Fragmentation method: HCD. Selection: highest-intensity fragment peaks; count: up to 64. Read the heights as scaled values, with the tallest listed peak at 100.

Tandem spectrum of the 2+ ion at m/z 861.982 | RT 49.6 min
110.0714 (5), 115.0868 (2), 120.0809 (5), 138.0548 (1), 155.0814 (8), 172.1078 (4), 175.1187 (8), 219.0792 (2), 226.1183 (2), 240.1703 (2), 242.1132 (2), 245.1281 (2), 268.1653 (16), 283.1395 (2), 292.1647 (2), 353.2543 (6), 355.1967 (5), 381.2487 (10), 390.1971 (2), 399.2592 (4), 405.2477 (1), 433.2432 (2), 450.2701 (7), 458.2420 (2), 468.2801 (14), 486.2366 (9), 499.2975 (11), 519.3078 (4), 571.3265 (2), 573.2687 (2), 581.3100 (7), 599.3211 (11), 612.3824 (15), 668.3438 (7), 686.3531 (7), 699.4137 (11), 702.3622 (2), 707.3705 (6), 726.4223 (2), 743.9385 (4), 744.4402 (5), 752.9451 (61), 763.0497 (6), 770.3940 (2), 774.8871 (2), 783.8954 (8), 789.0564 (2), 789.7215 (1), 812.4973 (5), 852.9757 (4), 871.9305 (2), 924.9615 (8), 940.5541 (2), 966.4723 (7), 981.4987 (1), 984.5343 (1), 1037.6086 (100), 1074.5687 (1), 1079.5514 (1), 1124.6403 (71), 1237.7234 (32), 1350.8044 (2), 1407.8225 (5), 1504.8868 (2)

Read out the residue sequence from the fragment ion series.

The neutral mass is 1721.949 Da for the 2+ precursor at m/z 861.982.

y series read C-terminus first; origin at water plus a proton (19.018):
y1 175.1187: +156.1009 = R
y 612.3824: +437.2637 = a gap, left open
y 699.4137: +87.0313 = S
y 812.4973: +113.0836 = L/I
y 940.5541: +128.0568 = Q
y 1037.6086: +97.0545 = P
y 1124.6403: +87.0317 = S
y 1237.7234: +113.0831 = L/I
y 1350.8044: +113.0810 = L/I
y 1407.8225: +57.0181 = G
y 1504.8868: +97.0643 = P
The gap from the last y ion to the whole peptide (MH+) is 218.07, which corresponds to a gap consistent with A + M(+15.99), or M + S

b ladder (N-terminus first), start = proton (1.007):
b2 219.0792: +218.0719 = a gap consistent with A + M(+15.99), or M + S
b 486.2366: +267.1574 = a gap, left open
b 599.3211: +113.0845 = L/I
b 686.3531: +87.0320 = S

The steps fix {218.0719}PGLLSPQLS{437.2637}R, where a mass stands for residues that they leave open. L = Leu or Ile.

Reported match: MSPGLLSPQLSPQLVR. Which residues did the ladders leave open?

218.0719 Da is MS, whose residues add up to 218.073.
437.2637 Da is PQLV, whose residues add up to 437.264.
Its calculated mass is 1721.950 Da, and the precursor gives 1721.949.

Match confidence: confident, 99%
Peaks accounted for: 1037.61 -> y(9); 1124.64 -> y(10); 752.95 -> y(14)(2+); 1237.72 -> y(11); 268.17 -> internal PGL; 612.38 -> y(5); 468.28 -> internal PGLLS; 599.32 -> b(6); 699.41 -> y(6); 381.25 -> internal PGLL; 486.24 -> b(5); 155.08 -> internal PG; 175.12 -> y(1); 686.35 -> b(7); 581.31 -> b(6)-18; 668.34 -> b(7)-18; 744.44 -> y(14)-18(2+) isotope; 812.50 -> y(7); 355.20 -> internal SPGL; 1407.82 -> y(13); 852.98 -> precursor-18(2+); 519.31 -> y(9)(2+); 743.94 -> y(14)-18(2+); 1504.89 -> y(14); 458.24 -> a(5); 242.11 -> internal SPG; 226.12 -> internal PQ; 1350.80 -> y(12); 940.55 -> y(8); 571.33 -> a(6); 219.08 -> b(2)